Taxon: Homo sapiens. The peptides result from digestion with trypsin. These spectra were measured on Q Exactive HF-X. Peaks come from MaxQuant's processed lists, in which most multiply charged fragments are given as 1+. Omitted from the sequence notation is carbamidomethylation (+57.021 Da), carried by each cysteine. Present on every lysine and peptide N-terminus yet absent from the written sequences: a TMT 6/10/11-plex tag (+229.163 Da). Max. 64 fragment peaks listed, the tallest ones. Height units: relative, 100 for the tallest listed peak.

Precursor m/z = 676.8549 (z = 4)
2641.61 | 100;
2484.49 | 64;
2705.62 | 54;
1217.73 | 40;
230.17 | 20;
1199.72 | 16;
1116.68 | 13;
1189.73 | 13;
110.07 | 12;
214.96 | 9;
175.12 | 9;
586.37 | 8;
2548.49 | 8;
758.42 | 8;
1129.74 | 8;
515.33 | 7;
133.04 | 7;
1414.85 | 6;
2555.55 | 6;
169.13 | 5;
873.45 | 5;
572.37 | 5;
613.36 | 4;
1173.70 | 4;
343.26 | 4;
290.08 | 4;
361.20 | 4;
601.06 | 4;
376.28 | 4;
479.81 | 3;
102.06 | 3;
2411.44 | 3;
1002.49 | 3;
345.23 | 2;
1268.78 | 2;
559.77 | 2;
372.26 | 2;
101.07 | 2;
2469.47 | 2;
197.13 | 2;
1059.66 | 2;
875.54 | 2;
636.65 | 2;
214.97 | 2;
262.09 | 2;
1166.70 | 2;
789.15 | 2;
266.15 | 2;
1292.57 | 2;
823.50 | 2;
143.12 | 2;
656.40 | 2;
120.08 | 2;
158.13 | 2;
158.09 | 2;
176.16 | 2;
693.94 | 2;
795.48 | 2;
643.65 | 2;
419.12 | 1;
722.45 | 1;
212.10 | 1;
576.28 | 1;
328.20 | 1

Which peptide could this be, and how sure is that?
KGVSQTGTPVCEEDGDAGLGIR, 99%

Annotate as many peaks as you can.
175.12 is y1+; 345.23 is y3+; 515.33 is y5+; 586.37 is y6+; 758.42 is y8+; 873.45 is y9+; 1002.49 is y10+; 372.26 is b3++; 479.81 is b5++; 1059.66 is b6+; 1116.68 is b7+; 1217.73 is b8+; 158.09 is y1-NH3+; 328.20 is y3-NH3+; 1199.72 is b8-H2O+; 1189.73 is a8+; 419.12 is int CEE; 101.07 is Imm-Q; 102.06 is Imm-E; 133.04 is Imm-C(cam); 230.17 is cleaved tag

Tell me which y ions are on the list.
y1, y3, y5, y6, y8, y9 and y10.

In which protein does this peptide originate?
TP53-binding protein 1 (TP53BP1, Q12888), residues 1365 to 1386.